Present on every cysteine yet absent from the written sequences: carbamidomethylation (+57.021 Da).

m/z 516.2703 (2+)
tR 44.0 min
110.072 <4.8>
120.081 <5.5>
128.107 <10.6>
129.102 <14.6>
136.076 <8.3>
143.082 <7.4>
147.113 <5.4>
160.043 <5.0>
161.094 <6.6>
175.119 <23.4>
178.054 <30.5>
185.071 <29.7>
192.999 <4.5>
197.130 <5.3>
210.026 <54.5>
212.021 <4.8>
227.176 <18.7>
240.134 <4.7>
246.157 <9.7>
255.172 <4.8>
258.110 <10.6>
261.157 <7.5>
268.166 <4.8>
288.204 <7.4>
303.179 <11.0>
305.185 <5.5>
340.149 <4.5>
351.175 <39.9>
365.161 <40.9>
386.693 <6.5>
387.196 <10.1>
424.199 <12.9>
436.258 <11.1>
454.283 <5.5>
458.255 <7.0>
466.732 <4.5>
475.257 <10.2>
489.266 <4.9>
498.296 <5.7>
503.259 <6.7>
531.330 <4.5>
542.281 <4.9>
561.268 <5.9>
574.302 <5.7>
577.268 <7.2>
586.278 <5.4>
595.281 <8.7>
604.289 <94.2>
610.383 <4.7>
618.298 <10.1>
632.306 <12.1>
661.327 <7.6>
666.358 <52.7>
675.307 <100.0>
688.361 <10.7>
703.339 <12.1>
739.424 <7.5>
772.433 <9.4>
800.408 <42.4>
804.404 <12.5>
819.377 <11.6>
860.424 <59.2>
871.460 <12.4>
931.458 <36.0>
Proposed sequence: AARFEGAPGR 60% or RAATAGAGGGSR 20% or something else 20%
More than one sequence is compatible with the scan.
Neutral mass: 1030.526 Da
Matched peaks (first sequence):
  175.119 y1+
  143.082 b2+
  800.408 b8+
  871.460 y8-H2O+
  120.081 imm. F

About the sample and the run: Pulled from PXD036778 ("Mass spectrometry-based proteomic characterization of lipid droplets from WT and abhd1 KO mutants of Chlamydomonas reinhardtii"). Derived from Chlamydomonas reinhardtii. Lipid droplets were isolated from nitrogen-starved Chlamydomonas reinhardtii wild type and two abhd1 insertional knockout mutants. Label-free proteomics compares the LD protein composition between the mutants and wild type, with three replicates each. Sample conditions: material: isolated lipid droplets; treatment: nitrogen starvation; genotype: wild type. Proteins were digested with trypsin. Mass spectrometer: Q Exactive HF.